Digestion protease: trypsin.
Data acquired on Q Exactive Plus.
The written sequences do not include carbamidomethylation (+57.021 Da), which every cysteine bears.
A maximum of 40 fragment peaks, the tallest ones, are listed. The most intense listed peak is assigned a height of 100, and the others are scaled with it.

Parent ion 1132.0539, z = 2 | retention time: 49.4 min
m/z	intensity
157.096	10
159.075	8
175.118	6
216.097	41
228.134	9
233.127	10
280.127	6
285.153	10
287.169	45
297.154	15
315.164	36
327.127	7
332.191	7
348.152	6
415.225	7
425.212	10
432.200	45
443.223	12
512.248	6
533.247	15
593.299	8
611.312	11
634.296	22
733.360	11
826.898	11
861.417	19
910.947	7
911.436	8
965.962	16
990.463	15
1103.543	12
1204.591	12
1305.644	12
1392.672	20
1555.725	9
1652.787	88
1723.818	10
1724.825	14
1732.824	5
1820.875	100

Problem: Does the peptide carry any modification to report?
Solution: None.

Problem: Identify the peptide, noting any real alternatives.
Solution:
#1 SAGVQPAPYSTTLEQVTTPCR, 99%

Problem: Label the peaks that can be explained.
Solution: 157.096: int(GV); 159.075: b2; 175.118: y1; 216.097: b3; 228.134: int(VQ); 285.153: int(GVQ); 287.169: a4; 297.154: b4-H2O; 315.164: b4; 348.152: int(PYS); 415.225: a5; 425.212: b5-H2O; 432.200: y3; 443.223: b5; 533.247: y4; 593.299: b7-H2O; 611.312: b7; 634.296: y5; 733.360: y6; 826.898: y14^2+; 861.417: y7; 910.947: y16^2+; 965.962: y17-H2O^2+; 990.463: y8; 1103.543: y9; 1204.591: y10; 1305.644: y11; 1392.672: y12; 1555.725: y13; 1652.787: y14; 1723.818: y15; 1724.825: y15 13C; 1820.875: y16

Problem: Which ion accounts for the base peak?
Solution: m/z 1820.875 is y16: the last 16 residues (PAPYSTTLEQVTTPCR), charge 1+.

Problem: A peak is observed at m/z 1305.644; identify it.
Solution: m/z 1305.644 = y11; the last 11 residues (TTLEQVTTPCR), charge 1+.

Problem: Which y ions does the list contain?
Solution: y1, y3, y4, y5, y6, y7, y8, y9, y10, y11, y12, y13, y14, y15 and y16.